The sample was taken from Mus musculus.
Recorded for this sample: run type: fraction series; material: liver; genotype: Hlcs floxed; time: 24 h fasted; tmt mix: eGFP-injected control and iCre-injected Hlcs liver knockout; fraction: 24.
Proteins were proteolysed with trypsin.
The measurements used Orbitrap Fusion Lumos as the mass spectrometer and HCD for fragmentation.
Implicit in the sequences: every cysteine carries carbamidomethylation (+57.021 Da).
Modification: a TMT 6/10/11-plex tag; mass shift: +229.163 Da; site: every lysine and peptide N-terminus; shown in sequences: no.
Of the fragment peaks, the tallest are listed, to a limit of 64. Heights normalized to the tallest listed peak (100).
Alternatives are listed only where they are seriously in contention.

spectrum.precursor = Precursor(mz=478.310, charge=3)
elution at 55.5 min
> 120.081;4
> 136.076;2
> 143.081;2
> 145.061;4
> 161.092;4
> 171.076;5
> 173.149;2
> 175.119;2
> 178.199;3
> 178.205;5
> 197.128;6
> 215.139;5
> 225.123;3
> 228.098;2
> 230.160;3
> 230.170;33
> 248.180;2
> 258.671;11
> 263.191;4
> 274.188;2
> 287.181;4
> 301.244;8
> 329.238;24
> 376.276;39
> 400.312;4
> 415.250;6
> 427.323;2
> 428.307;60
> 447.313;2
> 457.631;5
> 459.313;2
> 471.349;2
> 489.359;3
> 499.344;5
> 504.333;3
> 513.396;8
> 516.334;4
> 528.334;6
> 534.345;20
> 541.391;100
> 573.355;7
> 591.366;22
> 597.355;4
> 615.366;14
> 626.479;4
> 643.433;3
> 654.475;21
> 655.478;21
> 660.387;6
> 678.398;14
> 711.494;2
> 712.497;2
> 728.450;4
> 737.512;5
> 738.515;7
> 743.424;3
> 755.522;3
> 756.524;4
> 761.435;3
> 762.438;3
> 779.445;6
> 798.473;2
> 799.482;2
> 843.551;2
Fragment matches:
mz,ion
145.061,SG internal
197.128,IT-H2O internal
215.139,IT internal
230.160,y2-H2O++
230.170,cleaved tag
258.671,y3-H2O++
287.181,y4-H2O++
301.244,a1+
329.238,b1+
376.276,y1+
400.312,a2+
428.307,b2+
459.313,y2-H2O+
513.396,a3+
516.334,y3-H2O+
534.345,y3+
541.391,b3+
573.355,y4-H2O+
591.366,y4+
626.479,a4+
654.475,b4+
660.387,y5-H2O+
678.398,y5+
737.512,b5-H2O+
755.522,b5+
761.435,y6-H2O+
779.445,y6+
ID: VVLITSGGTK (0.99)
Modifications: only the fixed ones; Chemical formula: C59[13C]8H119N13[15N]2O18; Share of listed intensity explained: 74%; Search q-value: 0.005; Taxon: Mus musculus; Residues the ladder does not order: G8-T9